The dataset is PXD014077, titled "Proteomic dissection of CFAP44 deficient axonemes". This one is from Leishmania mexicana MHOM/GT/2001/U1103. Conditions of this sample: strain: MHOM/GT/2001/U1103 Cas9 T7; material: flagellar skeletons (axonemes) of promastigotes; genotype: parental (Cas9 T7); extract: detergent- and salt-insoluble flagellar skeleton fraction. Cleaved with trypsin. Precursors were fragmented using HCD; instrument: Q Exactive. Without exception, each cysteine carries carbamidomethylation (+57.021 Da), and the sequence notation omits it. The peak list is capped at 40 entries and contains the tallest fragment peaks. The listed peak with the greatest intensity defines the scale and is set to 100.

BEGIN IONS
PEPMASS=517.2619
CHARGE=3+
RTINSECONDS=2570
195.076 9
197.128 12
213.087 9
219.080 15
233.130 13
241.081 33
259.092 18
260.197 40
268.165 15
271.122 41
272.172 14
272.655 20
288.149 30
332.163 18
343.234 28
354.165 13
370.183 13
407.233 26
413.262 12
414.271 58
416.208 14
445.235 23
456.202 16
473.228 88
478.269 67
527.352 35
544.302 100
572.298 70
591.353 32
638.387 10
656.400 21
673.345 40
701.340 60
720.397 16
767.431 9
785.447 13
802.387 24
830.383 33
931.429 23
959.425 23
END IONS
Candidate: MRQGVEEELAM(+15.99)LK
Assignment confidence: 99%
Mods: oxidation on M11
Molecular formula: C64H112N18O22S2
Theoretical neutral mass: 1548.7640 Da
Intensity explained: 86%
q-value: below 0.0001
Precursor neutral mass: 1548.764 Da
Order not fixed by the main ion series: M1-R2, L12-K13
Peaks accounted for: 260.197 -> y(2); 407.233 -> y(3); 478.269 -> y(4); 591.353 -> y(5); 720.397 -> y(6); 288.149 -> b(2); 416.208 -> b(3); 473.228 -> b(4); 572.298 -> b(5); 701.340 -> b(6); 830.383 -> b(7); 959.425 -> b(8); 343.234 -> y(3)-CH4SO; 414.271 -> y(4)-CH4SO; 527.352 -> y(5)-CH4SO; 656.400 -> y(6)-CH4SO; 271.122 -> b(2)-NH3; 456.202 -> b(4)-NH3; 445.235 -> a(4); 544.302 -> a(5); 673.345 -> a(6); 802.387 -> a(7); 931.429 -> a(8); 219.080 -> internal AM(+15.99); 241.081 -> internal EE-H2O; 259.092 -> internal EE; 332.163 -> internal LAM(+15.99)